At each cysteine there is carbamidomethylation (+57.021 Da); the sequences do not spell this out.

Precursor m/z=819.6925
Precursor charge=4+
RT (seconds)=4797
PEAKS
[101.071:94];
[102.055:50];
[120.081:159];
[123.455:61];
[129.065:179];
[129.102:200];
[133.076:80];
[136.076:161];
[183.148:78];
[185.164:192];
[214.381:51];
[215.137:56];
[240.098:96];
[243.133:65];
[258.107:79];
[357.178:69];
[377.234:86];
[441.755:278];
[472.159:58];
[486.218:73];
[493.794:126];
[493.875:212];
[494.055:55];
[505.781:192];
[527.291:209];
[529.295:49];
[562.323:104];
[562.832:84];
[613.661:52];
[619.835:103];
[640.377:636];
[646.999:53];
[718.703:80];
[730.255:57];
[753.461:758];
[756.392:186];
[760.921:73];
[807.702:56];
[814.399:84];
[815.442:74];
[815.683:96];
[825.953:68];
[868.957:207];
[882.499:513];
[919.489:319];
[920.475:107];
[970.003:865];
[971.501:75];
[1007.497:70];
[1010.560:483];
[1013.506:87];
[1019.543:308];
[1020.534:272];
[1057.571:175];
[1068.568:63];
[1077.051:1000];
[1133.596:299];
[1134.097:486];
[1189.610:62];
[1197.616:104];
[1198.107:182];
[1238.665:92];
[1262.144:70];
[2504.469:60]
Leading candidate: RIQEIIEQLDVTTSEYEKEKLNERLAK (90%)
Modifications: none
Molecular formula: C142H239N39O49
Monoisotopic mass: 3274.7409 Da
Mass error: +0.0 ppm
Share of listed intensity explained: 73%
Cleavages seen: 11 of 26
Protein's organism: Homo sapiens
Precursor neutral mass: 3274.741 Da
Residues whose order the peaks leave open: R1-E4, S14-E15, Y16-K27
Peak identities: 101.071 (imm(Q)), 102.055 (imm(E)), 129.102 (y(1)-H2O), 136.076 (imm(Y)), 215.137 (internal EI-CO), 240.098 (internal QE-H2O), 243.133 (internal EI), 258.107 (internal QE), 377.234 (b(6)++), 441.755 (b(7)++), 486.218 (internal EQLD), 505.781 (b(8)++), 527.291 (b(4)), 562.323 (b(9)++), 619.835 (b(10)++), 640.377 (b(5)), 646.999 (y(16)+++), 753.461 (b(6)), 760.921 (y(12)++), 815.442 (p-NH3++++), 868.957 (y(14)++), 882.499 (b(7)), 919.489 (y(15)++), 970.003 (y(16)++), 1010.560 (b(8)), 1019.543 (y(17)++), 1077.051 (y(18)++), 1133.596 (y(19)++), 1134.097 (y(19)++ isotope), 1197.616 (y(20)++), 1198.107 (y(20)++ isotope), 1238.665 (b(10)), 1262.144 (y(21)++)

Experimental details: Sample from Homo sapiens. Recorded for this sample: clinical group: acute myeloid leukemia; method: Q Exactive LC-MS/MS. Digestion of the proteins employed trypsin. Note that fragmentation was by HCD.